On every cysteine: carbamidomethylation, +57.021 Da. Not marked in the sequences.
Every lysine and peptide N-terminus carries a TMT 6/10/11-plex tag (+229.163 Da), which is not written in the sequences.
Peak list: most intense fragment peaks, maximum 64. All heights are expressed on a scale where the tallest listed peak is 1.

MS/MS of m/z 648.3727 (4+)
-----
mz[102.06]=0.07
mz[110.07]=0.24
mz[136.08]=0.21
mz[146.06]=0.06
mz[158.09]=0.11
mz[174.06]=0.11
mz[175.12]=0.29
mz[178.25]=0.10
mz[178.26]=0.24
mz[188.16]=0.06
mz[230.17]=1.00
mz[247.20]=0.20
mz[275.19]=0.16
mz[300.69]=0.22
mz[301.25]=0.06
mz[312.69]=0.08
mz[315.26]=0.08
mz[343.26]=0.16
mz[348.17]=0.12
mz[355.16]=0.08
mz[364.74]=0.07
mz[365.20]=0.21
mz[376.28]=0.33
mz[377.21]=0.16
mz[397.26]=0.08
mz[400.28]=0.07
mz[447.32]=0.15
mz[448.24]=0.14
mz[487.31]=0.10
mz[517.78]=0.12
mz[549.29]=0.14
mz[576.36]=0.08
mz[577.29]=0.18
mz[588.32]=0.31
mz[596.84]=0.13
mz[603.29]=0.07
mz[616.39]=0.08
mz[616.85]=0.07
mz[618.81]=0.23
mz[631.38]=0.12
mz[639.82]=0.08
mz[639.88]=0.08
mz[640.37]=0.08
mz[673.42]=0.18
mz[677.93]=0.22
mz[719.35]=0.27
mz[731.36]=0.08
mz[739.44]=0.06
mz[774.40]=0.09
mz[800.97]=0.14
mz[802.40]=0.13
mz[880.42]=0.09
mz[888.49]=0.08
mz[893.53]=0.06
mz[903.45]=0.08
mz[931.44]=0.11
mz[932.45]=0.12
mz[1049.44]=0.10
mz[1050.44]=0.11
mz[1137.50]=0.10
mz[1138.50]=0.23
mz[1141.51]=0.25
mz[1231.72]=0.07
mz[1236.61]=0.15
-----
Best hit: RVDGVYDSDPLKNPEAK (very likely)
Mods: only the fixed ones
Theoretical neutral mass: 2589.4371 Da
Matched intensity: 33%
Cleavages seen: 7 of 16
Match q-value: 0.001
Protein match: Uridylate kinase (pyrH, Q24UF9)
Location: 163-179
Order not shown by the fragments: R1-D3, G4-D7, S8-D9, P10-N13
Peaks accounted for: 102.06: E immonium, 136.08: Y immonium, 230.17: whole tag, 300.69: b3++, 376.28: y1, 447.32: y2, 517.78: b7++, 576.36: y3, 618.81: b9++, 640.37: b4-NH3, 673.42: y4, 677.93: y8++, 739.44: b5-NH3, 1236.61: b9

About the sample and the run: Sampled organism(s): Desulfitobacterium hafniense DCB-2. Experimental condition: strain: DCB-2; material: cells; extract: OFF-Gel peptide fraction; fraction: 02. Protease: trypsin. For these measurements the instrument was Orbitrap Fusion Lumos and fragmentation was done by HCD.